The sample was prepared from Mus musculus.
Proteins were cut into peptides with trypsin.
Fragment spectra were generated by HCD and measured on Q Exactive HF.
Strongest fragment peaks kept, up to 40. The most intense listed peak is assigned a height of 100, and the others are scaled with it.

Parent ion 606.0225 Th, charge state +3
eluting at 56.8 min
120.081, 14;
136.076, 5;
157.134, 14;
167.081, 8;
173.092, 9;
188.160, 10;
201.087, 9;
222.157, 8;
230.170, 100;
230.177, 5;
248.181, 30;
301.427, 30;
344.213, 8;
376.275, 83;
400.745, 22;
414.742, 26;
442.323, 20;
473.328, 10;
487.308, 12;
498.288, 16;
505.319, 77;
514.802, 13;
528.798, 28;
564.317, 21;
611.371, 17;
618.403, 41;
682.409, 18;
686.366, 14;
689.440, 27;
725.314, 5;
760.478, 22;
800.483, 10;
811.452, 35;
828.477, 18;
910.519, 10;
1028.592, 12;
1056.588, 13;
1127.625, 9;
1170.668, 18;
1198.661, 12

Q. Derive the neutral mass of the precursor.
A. The calculation (m/z − 1.00728) × 3 returns 1815.046 Da.

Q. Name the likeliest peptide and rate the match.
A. [TMT6plex]-ERLAEVEAALEK[TMT6plex]
Conf.: near certain
Other candidates: none in contention

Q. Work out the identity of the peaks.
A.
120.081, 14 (unassigned);
136.076, 5 (unassigned);
157.134, 14 (unassigned);
167.081, 8 (unassigned);
173.092, 9 (internal-AE-CO);
188.160, 10 (unassigned);
201.087, 9 (internal-AE);
222.157, 8 (unassigned);
230.170, 100 (whole tag);
230.177, 5 (unassigned);
248.181, 30 (unassigned);
301.427, 30 (unassigned);
344.213, 8 (unassigned);
376.275, 83 (y(1)+);
400.745, 22 (unassigned);
414.742, 26 (b(5)++);
442.323, 20 (unassigned);
473.328, 10 (unassigned);
487.308, 12 (y(2)-H2O+);
498.288, 16 (b(2)-NH3+);
505.319, 77 (y(2)+);
514.802, 13 (unassigned);
528.798, 28 (b(7)++);
564.317, 21 (b(8)++);
611.371, 17 (b(3)-NH3+);
618.403, 41 (y(3)+);
682.409, 18 (b(4)-NH3+);
686.366, 14 (unassigned);
689.440, 27 (y(4)+);
725.314, 5 (unassigned);
760.478, 22 (y(5)+);
800.483, 10 (a(5)+);
811.452, 35 (b(5)-NH3+);
828.477, 18 (b(5)+);
910.519, 10 (b(6)-NH3+);
1028.592, 12 (a(7)+);
1056.588, 13 (b(7)+);
1127.625, 9 (b(8)+);
1170.668, 18 (a(9)+);
1198.661, 12 (b(9)+)

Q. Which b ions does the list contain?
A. b5, b7, b8 and b9.

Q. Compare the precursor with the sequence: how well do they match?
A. Theoretical m/z = 606.0242, thus error = -2.8 ppm.

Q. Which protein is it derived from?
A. Plectin (Plec, Q9QXS1), residues 1505 to 1516.